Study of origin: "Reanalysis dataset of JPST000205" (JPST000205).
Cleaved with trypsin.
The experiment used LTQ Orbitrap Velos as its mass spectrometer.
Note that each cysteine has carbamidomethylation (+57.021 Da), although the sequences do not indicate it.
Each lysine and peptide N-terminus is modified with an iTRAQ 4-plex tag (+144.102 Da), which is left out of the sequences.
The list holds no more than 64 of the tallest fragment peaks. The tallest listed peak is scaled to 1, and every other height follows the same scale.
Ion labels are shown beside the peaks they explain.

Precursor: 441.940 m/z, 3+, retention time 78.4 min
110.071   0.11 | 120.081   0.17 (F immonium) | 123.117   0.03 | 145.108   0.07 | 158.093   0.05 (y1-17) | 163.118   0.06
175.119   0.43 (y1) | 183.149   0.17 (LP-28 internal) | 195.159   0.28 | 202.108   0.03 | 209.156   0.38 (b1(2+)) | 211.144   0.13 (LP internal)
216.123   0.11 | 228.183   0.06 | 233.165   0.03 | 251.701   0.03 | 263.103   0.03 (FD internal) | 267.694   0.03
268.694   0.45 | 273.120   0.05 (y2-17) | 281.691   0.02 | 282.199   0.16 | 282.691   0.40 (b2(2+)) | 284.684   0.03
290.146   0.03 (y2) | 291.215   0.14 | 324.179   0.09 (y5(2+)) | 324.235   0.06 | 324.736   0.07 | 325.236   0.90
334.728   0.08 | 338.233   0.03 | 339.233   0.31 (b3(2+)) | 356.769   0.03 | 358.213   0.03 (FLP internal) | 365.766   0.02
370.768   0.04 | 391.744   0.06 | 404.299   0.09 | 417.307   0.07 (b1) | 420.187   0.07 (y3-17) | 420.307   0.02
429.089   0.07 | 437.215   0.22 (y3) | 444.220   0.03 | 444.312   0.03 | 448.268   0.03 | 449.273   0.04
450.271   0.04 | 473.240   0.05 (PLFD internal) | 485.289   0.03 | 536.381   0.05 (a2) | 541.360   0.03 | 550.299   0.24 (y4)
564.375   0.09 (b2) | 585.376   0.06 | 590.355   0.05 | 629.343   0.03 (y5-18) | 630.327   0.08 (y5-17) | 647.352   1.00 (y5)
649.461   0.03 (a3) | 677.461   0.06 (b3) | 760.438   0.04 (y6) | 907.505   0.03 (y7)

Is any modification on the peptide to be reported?
Nope.

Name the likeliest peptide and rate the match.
{"KFLPLFDR": "99%"}

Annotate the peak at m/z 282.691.
The peak at m/z 282.691 is assigned to b2(2+), which represents the first 2 residues (KF), charge 2+.